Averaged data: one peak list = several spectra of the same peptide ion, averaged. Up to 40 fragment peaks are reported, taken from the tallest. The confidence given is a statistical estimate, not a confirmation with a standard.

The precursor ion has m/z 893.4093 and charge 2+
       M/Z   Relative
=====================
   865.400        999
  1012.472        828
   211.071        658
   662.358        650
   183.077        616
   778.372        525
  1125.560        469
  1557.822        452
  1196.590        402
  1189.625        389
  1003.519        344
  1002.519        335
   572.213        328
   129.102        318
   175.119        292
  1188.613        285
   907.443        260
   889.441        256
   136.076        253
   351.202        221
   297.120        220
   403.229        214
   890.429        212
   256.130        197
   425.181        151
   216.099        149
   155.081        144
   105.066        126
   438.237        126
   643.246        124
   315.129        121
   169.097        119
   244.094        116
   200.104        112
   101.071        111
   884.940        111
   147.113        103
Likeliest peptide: ENAQM[Oxidation]ALFSPYDVER, near certain, 99%
Chemical formula: C77H116N20O27S
Share of listed intensity explained: 48%
Species: Escherichia coli
What each peak is: imm Q (101.071), imm Y (136.076), y1 (175.119), internal-AQ (200.104), a2 (216.099), b2 (244.094), b3-H2O (297.120), b3 (315.129), y3 (403.229), b4-H2O (425.181), b5-H2O (572.213), b6-H2O (643.246), y6 (778.372), y7 (865.400), y8 (1012.472), y9 (1125.560), y10 (1196.590)

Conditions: Taxonomy: Escherichia coli. Precursors were fragmented using HCD.